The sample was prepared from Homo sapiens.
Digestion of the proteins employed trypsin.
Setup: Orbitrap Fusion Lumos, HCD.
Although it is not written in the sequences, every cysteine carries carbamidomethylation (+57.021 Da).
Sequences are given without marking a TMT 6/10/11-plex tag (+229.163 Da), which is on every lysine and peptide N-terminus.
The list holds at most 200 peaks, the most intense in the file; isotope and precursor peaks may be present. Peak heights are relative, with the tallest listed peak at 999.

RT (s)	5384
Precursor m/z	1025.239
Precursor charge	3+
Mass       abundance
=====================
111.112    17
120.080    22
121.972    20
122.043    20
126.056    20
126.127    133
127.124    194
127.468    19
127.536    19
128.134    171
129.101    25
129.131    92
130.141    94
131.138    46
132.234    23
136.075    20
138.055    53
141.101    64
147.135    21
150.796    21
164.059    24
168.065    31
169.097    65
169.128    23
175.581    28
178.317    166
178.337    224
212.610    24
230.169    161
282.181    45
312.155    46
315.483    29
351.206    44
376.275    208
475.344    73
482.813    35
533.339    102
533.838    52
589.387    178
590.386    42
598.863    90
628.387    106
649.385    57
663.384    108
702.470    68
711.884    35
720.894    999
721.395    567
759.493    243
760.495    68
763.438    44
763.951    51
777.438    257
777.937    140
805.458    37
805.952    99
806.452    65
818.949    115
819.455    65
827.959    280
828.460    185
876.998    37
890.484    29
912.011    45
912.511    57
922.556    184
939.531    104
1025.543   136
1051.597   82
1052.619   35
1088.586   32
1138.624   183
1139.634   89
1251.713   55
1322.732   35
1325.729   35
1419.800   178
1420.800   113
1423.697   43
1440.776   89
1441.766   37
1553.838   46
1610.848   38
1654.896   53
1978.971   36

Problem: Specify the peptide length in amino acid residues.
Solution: Number of residues: 21.

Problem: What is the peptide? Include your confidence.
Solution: KYTLTMEDLTPALSEYGINVK
Conf.: confident
Lower-ranked matches: none close

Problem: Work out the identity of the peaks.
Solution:
ion	m/z
y1	376.275
y2	475.344
y3	589.387
y4	702.470
y5	759.493
y6	922.556
y7	1051.597
y8	1138.624
y9	1251.713
y10	1322.732
y11	1419.800
b4++	482.813
b5++	533.339
b6++	598.863
b7++	663.384
b8	1440.776
b8++	720.894
b9++	777.438
b10	1654.896
b10++	827.959
b12++	912.011
b8-H2O++	711.884
b10-H2O++	818.949
PA-CO internal	141.101
PA internal	169.097
PAL internal	282.181
immonium Y	136.075
tag ion	230.169
reporter	126.127
reporter	127.124
reporter	128.134
reporter	129.131
reporter	130.141
reporter	131.138
b5++ iso1	533.838
y3 iso1	590.386
b8++ iso1	721.395
y5 iso1	760.495
b9++ iso1	777.937
b10-H2O++ iso1	819.455
b10++ iso1	828.460
b12++ iso1	912.511
y8 iso1	1139.634
y11 iso1	1420.800

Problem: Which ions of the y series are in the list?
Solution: y1, y2, y3, y4, y5, y6, y7, y8, y9, y10 and y11.

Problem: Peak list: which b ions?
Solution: b4, b5, b6, b7, b8, b9, b10 and b12.

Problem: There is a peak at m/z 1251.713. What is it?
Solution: m/z 1251.713 is identified as y9, representing the last 9 residues (LSEYGINVK), charge 1+.